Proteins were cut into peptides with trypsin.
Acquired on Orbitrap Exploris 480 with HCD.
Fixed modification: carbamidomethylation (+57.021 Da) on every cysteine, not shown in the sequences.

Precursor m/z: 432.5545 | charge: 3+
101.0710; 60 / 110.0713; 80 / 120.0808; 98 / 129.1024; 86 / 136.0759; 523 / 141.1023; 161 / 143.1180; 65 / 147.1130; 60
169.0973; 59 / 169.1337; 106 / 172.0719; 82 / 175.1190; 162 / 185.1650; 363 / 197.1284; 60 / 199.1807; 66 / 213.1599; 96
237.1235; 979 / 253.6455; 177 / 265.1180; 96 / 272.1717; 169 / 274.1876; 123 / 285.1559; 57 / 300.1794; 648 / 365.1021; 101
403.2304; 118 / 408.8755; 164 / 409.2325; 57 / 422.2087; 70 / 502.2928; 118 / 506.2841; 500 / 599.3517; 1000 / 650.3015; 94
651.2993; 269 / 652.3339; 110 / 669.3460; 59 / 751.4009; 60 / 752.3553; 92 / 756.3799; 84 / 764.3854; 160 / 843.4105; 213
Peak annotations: 175.12 [y1 +R]; 272.17 [y2 +P]; 409.23 [y3 +H]; 506.28 [y4 +P]; 253.65 [y4^2]; 669.35 [y5 +Y]; 756.38 [y6 +S]; 843.41 [y7 +S]; 422.21 [y7^2]; 408.88 [y11^3]; 169.10 [b2 +AP]; 141.10 [a2]; 285.16 [int NGL]; 110.07 [imm H]; 136.08 [imm Y]
Peptide call: APNGLSSYPHPR, very strong, 99%
Monoisotopic mass: 1294.6418 Da; Matched intensity: 33%; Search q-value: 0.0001; Source protein: Pyruvate dehydrogenase E1 component (aceE, A0AB37X8C8); Residues: 185-196; Observed mass: 1294.642 Da; Order taken from the database: N3-L5